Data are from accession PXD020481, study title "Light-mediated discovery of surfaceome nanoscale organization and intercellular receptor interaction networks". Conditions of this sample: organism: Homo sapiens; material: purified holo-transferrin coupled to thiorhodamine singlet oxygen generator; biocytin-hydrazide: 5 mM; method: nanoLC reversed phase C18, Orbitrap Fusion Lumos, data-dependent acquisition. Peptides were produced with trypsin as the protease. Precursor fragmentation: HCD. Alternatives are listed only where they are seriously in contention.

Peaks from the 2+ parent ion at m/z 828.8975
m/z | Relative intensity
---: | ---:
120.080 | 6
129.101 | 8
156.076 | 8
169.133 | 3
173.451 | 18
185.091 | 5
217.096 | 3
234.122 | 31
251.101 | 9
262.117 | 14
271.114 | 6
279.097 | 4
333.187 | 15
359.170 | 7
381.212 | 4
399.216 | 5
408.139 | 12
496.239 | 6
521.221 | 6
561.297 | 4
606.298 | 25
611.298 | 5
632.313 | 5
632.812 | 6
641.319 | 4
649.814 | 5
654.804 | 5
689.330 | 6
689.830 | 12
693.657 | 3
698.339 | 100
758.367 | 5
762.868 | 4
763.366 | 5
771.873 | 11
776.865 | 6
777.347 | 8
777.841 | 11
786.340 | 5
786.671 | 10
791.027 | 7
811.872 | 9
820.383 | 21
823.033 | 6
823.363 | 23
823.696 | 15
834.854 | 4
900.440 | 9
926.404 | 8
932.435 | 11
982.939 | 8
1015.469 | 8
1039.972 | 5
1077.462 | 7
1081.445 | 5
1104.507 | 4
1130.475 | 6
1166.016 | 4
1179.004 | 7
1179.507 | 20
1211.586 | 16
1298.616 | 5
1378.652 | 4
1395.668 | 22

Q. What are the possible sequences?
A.
  NFPSPVDAAFRQGHN 99%

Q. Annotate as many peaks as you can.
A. y5 at 611.298, y6 at 758.367, y8 at 900.440, y9 at 1015.469, y11 at 1211.586, y11²⁺ at 606.298, y12 at 1298.616, y12²⁺ at 649.814, y13 at 1395.668, y13²⁺ at 698.339, y14²⁺ at 771.873, b2 at 262.117, b3 at 359.170, b14²⁺ at 762.868, y13-NH3 at 1378.652, y13-H2O²⁺ at 689.330, y13-NH3²⁺ at 689.830, y14-NH3²⁺ at 763.366, a2 at 234.122, parent-NH3²⁺ at 820.383, internal PS at 185.091, internal PSPV at 381.212, internal PSPVD at 496.239, Imm-F at 120.080